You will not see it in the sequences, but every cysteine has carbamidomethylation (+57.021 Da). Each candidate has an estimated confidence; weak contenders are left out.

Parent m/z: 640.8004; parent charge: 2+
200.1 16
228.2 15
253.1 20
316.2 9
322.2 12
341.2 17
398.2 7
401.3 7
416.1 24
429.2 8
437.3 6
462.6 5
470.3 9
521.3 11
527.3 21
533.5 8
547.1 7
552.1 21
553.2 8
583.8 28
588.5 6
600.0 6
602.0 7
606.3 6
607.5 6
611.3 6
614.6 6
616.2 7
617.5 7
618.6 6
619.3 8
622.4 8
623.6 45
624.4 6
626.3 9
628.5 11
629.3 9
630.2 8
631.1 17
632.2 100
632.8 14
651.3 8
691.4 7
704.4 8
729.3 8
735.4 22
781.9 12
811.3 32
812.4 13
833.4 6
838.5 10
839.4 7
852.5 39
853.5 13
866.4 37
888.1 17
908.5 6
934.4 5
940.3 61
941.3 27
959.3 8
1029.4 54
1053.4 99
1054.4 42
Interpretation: NIIECVDDFR [0.99]
Modified residues: only the fixed ones; Error: -0.3 ppm; Intensity explained: 48%; Bond coverage: 8 of 9; Neutral mass: 1279.586 Da; Order not fixed by the main ion series: F9-R10
Fragment annotation:
a2: 200.1
b2: 228.2
y2: 322.2
b3: 341.2
y3: 437.3
b4: 470.3
y8^2: 527.3
y4: 552.1
y4 13C: 553.2
y9^2: 583.8
parent-18^2: 632.2
y5: 651.3
b6: 729.3
y6: 811.3
y6 13C: 812.4
y7: 940.3
b8: 959.3
y8: 1053.4
y8 13C: 1054.4

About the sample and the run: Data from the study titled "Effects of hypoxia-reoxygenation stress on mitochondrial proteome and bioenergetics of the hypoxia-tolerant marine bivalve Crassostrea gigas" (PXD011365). Species of origin: Magallana gigas. Conditions of this sample: material: gill mitochondria; extract: phosphoprotein-enriched mitochondrial proteins. Peptides were produced with trypsin as the protease. Ion dissociation was performed by CID. Fragment m/z values are accurate only to about 0.5.